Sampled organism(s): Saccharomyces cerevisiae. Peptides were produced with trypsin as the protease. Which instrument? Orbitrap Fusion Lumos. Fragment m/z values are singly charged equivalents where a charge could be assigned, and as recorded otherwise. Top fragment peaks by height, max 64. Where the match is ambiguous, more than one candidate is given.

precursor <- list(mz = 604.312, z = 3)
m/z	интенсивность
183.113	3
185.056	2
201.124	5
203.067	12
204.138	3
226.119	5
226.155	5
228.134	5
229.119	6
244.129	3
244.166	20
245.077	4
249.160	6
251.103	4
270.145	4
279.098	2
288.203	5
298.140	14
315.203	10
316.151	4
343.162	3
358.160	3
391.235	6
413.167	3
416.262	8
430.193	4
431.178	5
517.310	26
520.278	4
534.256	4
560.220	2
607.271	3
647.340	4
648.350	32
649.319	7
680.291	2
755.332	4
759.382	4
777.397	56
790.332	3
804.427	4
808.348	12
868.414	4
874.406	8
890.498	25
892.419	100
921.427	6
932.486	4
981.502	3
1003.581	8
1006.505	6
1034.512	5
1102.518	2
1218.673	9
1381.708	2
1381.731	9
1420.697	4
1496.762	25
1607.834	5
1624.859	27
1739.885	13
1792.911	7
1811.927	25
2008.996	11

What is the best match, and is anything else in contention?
{"ADKDYSQILKEEFPK": 0.99}

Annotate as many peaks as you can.
ion	m/z
y2-H2O+	226.155
y2+	244.166
b3-NH3+	298.140
y3+	391.235
b4-NH3+	413.167
b4+	430.193
y4+	520.278
int. KEEF	534.256
y5+	649.319
b6+	680.291
b7-H2O+	790.332
y13-NH3++	804.427
b7+	808.348
y7+	890.498
b8+	921.427
y8+	1003.581
b9+	1034.512
y10+	1218.673
y11+	1381.731
b12+	1420.697
y12+	1496.762
y13-NH3+	1607.834
y13+	1624.859
y14+	1739.885

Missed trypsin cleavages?
Missed cleavages: 2; C-terminal to K3 and K10.